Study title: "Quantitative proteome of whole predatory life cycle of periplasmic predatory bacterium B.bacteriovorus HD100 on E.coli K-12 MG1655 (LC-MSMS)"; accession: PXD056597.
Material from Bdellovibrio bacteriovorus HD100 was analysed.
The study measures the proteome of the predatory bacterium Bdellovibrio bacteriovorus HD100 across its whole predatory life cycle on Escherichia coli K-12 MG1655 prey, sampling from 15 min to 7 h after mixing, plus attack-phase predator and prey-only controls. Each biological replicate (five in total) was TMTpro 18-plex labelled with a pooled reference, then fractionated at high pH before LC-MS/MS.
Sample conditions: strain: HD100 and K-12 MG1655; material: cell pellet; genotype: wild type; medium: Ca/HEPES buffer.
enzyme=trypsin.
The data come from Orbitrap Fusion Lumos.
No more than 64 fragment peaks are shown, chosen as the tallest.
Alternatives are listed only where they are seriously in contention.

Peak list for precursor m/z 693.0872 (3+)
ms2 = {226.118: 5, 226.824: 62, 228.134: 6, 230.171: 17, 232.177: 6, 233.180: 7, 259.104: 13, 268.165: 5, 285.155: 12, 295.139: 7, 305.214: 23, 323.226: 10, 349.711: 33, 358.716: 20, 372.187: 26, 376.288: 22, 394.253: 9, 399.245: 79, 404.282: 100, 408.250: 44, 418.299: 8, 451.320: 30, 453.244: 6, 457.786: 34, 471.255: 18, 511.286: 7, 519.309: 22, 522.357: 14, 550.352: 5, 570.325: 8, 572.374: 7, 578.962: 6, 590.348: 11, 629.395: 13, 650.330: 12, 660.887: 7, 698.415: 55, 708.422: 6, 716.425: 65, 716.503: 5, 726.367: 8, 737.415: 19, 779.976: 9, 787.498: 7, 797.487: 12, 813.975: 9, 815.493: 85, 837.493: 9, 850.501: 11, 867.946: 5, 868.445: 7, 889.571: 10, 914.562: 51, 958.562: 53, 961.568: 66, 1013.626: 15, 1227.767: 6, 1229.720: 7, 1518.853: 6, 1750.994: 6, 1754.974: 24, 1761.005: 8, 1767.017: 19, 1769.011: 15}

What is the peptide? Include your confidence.
[+304.2071]-VDAFIQSEK[+304.2071]K[+304.2071]
Probability: 0.99

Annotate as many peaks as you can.
m/z 451.320: y1+
m/z 550.352: y4++
m/z 1227.767: y5+
m/z 779.976: y8++
m/z 837.493: y9++
m/z 404.282: b1+
m/z 519.309: b2+
m/z 590.348: b3+
m/z 737.415: b4+
m/z 850.501: b5+
m/z 813.975: b9++
m/z 376.288: a1+
m/z 305.214: whole tag

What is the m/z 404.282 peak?
Peak at m/z 404.282, assigned b1+: the first residue (V), charge 1+.

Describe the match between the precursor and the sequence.
The m/z calculates to 693.0873, so the error is -0.1 ppm.